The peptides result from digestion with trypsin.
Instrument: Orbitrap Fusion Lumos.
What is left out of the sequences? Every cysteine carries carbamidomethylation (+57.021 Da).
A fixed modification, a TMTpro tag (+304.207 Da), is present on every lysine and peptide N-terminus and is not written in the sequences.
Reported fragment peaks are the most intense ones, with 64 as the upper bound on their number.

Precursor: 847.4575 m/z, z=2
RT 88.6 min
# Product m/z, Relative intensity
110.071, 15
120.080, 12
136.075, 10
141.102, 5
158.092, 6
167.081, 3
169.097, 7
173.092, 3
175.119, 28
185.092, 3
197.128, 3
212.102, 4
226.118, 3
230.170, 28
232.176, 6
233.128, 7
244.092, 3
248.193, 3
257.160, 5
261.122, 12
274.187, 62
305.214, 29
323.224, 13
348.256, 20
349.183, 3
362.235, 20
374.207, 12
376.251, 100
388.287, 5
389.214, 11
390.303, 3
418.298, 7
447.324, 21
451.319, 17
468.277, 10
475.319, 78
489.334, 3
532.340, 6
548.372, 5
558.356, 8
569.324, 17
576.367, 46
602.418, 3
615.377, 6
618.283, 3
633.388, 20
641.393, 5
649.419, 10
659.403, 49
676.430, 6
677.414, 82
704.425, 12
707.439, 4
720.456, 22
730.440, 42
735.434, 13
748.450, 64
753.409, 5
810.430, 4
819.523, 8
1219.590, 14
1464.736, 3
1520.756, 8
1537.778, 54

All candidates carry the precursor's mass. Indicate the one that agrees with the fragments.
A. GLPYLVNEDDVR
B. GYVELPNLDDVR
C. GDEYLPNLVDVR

The peptide is GLPYLVNEDDVR (A). Matches (b and y ions) = 7 for A, 5 for B and 4 for C.

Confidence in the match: 0.99
Annotated peaks: 136.075 imm(Y), 158.092 y1-NH3, 175.119 y1, 257.160 y2-NH3, 274.187 y2, 305.214 intact tag, 362.235 b1, 374.207 int(LPY), 389.214 y3, 447.324 a2, 475.319 b2, 707.439 a4, 735.434 b4, 1219.590 y10